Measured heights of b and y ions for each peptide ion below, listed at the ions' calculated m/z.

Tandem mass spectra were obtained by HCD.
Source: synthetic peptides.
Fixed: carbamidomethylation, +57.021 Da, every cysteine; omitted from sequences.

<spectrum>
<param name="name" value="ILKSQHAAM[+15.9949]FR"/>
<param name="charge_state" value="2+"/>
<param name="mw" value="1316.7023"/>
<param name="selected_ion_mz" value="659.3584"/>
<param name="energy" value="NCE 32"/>
<m_z>546.274 963.447 602.816 748.356 611.297 1091.542 876.414 540.260 482.227 227.175 442.302 175.119 707.420 355.270 570.361 322.187 374.682 778.457 469.223 849.494 438.711</m_z>
<RelativeIntensity>100 68 50 44 34 21 20 19 16 14 14 13 10 8 8 6 6 6 5 3 2</RelativeIntensity>
<ann>"y9++" "y8" "y10++" "y6" "y5" "y9" "y7" "y4" "y8++" "b2" "b4" "y1" "b6" "b3" "b5" "y2" "y6++" "b7" "y3" "b8" "y7++"</ann>
</spectrum>

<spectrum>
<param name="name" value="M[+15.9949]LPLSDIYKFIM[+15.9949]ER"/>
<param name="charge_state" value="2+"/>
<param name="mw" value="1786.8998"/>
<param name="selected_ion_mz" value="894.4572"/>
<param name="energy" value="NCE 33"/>
<m_z>764.397 1527.788 1002.508 261.127 711.349 839.444 1317.651 358.180 659.329 1115.592 175.119 1230.619 564.281 451.197 715.871 304.162 1430.735 615.813 673.323 820.939 471.264 558.296</m_z>
<RelativeIntensity>100 27 23 21 17 16 15 12 12 11 9 9 8 7 5 4 4 3 3 3 2 2</RelativeIntensity>
<ann>"y12++" "y12" "y7" "b2" "y5" "y6" "y10" "b3" "y10++" "y8" "y1" "y9" "y4" "y3" "y11++" "y2" "y11" "y9++" "b6" "y13++" "b4" "b5"</ann>
</spectrum>

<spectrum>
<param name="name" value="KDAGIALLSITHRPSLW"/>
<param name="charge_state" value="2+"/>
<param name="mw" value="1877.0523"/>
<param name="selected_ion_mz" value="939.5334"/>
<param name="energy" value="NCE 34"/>
<m_z>1096.590 1209.674 1393.795 896.474 1322.758 485.272 244.129 556.309 669.393 1009.558 795.426 315.166 658.367 372.188 782.477 817.972 502.266 875.486 205.097 688.904 1376.801 837.489 869.509 318.181 697.401 982.593 661.883 753.943 1506.879 548.799 605.341 1083.641 1220.700</m_z>
<RelativeIntensity>100 71 54 46 43 33 32 29 28 25 23 22 21 16 16 12 10 9 8 7 7 6 6 5 5 4 3 3 3 2 2 2 2</RelativeIntensity>
<ann>"y9" "y10" "y12" "y7" "y11" "b5" "b2" "b6" "b7" "y8" "y6" "b3" "y5" "b4" "b8" "y15++" "y4" "y16++" "y1" "b13++" "b13" "b16++" "b9" "y2" "y12++" "b10" "y11++" "y13++" "y13" "y9++" "y10++" "b11" "b12"</ann>
</spectrum>

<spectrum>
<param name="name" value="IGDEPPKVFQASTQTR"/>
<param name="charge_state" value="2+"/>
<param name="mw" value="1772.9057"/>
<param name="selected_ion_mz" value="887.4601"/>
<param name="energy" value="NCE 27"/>
<m_z>680.373 744.894 938.469 1262.685 1359.738 1037.537 830.918 836.451 802.407 415.182 663.342 791.401 512.235 592.305 631.846 175.119 286.140 737.383 983.520 1165.632 1111.578 1182.615</m_z>
<RelativeIntensity>100 25 17 11 10 8 7 7 6 4 4 4 3 3 3 2 2 2 2 2 1 1</RelativeIntensity>
<ann>"y12++" "y13++" "y8" "y11" "y12" "y9" "y15++" "b8" "y14++" "b4" "y6" "y7" "b5" "y5" "y11++" "y1" "b3" "b7" "b9" "y10" "b10" "b11"</ann>
</spectrum>

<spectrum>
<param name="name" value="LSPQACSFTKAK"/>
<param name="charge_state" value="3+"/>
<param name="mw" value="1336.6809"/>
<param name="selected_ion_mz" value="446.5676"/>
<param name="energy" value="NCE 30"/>
<m_z>569.290 912.461 201.123 447.293 218.150 681.393 841.424 147.113 594.361 612.806 346.245 520.763 1040.519 456.734 421.215 560.776</m_z>
<RelativeIntensity>100 48 43 28 23 22 20 16 14 14 11 11 10 9 6 2</RelativeIntensity>
<ann>"y10++" "y8" "b2" "y4" "y2" "y6" "y7" "y1" "y5" "y11++" "y3" "y9++" "y9" "y8++" "y7++" "b10++"</ann>
</spectrum>

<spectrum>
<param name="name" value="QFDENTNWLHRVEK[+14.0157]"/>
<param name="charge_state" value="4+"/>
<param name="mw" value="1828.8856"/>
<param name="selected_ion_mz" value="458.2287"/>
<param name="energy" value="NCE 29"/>
<m_z>491.285 548.307 398.245 341.703 598.830 655.852 161.128 682.399 720.373 273.174 795.484 777.887 389.239 399.556 634.247 290.171 327.859 518.927 520.204 545.341 276.134 365.873</m_z>
<RelativeIntensity>100 87 81 68 46 44 18 17 12 9 9 8 7 7 7 3 3 3 3 3 2 2</RelativeIntensity>
<ann>"y7++" "y8++" "y6++" "y5++" "y9++" "y10++" "y1" "y5" "y11++" "y4++" "y6" "y12++" "y3" "y9+++" "b5" "y2" "y7+++" "y12+++" "b4" "y4" "b2" "y8+++"</ann>
</spectrum>

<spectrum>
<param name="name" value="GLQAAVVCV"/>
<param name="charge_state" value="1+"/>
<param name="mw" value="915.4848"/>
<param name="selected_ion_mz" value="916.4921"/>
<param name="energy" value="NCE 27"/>
<m_z>540.314 441.246 639.382 370.208 278.117 299.171 799.413 377.185 476.254 547.291 171.113 618.328 746.387</m_z>
<RelativeIntensity>100 58 43 21 15 15 10 9 6 4 2 2 2</RelativeIntensity>
<ann>"b6" "b5" "b7" "b4" "y2" "b3" "b8" "y3" "y4" "y5" "b2" "y6" "y7"</ann>
</spectrum>

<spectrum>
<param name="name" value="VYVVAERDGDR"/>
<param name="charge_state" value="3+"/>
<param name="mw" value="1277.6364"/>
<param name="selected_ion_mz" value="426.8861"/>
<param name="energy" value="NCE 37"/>
<m_z>175.119 508.760 459.225 347.167 590.291 263.139 309.651 409.691 462.194 362.207 290.146 374.173</m_z>
<RelativeIntensity>100 70 45 37 36 34 18 15 12 4 2 2</RelativeIntensity>
<ann>"y1" "y9++" "y8++" "y3" "y10++" "b2" "y5++" "y7++" "y4" "b3" "y2" "y6++"</ann>
</spectrum>

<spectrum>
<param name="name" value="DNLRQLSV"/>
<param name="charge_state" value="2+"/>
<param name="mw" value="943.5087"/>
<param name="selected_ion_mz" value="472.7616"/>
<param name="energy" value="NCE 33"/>
<m_z>627.321 205.118 740.405 118.086 230.077 827.437 499.262 715.446 602.362 314.164 414.222 343.161 370.706 829.489</m_z>
<RelativeIntensity>100 86 76 60 48 46 44 38 37 12 4 3 3 2</RelativeIntensity>
<ann>"b5" "y2" "b6" "y1" "b2" "b7" "b4" "y6" "y5" "b5++" "b7++" "b3" "b6++" "y7"</ann>
</spectrum>

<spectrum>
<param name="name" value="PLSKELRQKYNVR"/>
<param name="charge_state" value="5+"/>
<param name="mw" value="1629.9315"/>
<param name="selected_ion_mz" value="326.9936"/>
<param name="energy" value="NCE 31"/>
<m_z>603.341 175.119 274.187 388.230 538.820 551.294 211.144 474.272 359.549 482.278 298.176 445.261 402.563 667.389 540.830 679.389 807.447 340.198 213.639 318.191 360.889 412.753 555.314 137.597 278.160</m_z>
<RelativeIntensity>100 83 70 61 49 43 30 23 18 17 14 10 9 6 5 5 5 4 2 2 2 2 2 1 1</RelativeIntensity>
<ann>"y9++" "y1" "y2" "y3" "y8++" "y4" "b2" "y11+++" "y8+++" "y7++" "b3" "y10+++" "y9+++" "y10++" "b9++" "y5" "y6" "y5++" "b4++" "b8+++" "b9+++" "b7++" "b5" "y2++" "b5++"</ann>
</spectrum>

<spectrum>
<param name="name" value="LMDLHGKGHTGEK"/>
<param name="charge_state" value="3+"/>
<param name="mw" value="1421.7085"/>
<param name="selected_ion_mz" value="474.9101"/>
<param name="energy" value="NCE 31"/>
<m_z>655.320 589.799 475.744 532.286 813.421 628.305 360.159 434.225 147.113 245.132 333.177 407.214 610.302 756.400 795.418 950.480 571.283 638.809 667.323 276.155 314.656 495.253</m_z>
<RelativeIntensity>100 86 42 26 26 11 8 8 7 5 5 4 4 4 4 4 3 3 3 2 1 1</RelativeIntensity>
<ann>"y12++" "y11++" "y9++" "y10++" "y8" "y6" "b3" "y4" "y1" "b2" "y3" "y8++" "b5" "y7" "b7" "y9" "y5" "b12++" "b6" "y2" "y6++" "b9++"</ann>
</spectrum>

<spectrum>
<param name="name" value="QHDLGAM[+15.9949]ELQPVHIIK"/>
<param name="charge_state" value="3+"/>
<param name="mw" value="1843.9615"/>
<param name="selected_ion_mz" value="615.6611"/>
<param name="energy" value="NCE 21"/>
<m_z>706.461 793.393 790.429 834.520 506.232 736.851 353.734 449.690 570.261 898.372 147.113 676.374</m_z>
<RelativeIntensity>100 50 28 28 22 22 17 17 17 17 11 11</RelativeIntensity>
<ann>"y6" "b14++" "y14++" "y7" "b9++" "b13++" "y6++" "b8++" "b10++" "b8" "y1" "y12++"</ann>
</spectrum>

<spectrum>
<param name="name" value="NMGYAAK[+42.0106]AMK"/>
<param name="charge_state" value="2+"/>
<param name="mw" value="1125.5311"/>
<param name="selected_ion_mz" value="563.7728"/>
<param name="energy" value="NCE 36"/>
<m_z>881.455 246.091 661.370 590.333 349.190 519.296 303.112 147.113 824.433 278.153</m_z>
<RelativeIntensity>100 70 64 49 44 40 28 26 26 23</RelativeIntensity>
<ann>"y8" "b2" "y6" "y5" "y3" "y4" "b3" "y1" "y7" "y2"</ann>
</spectrum>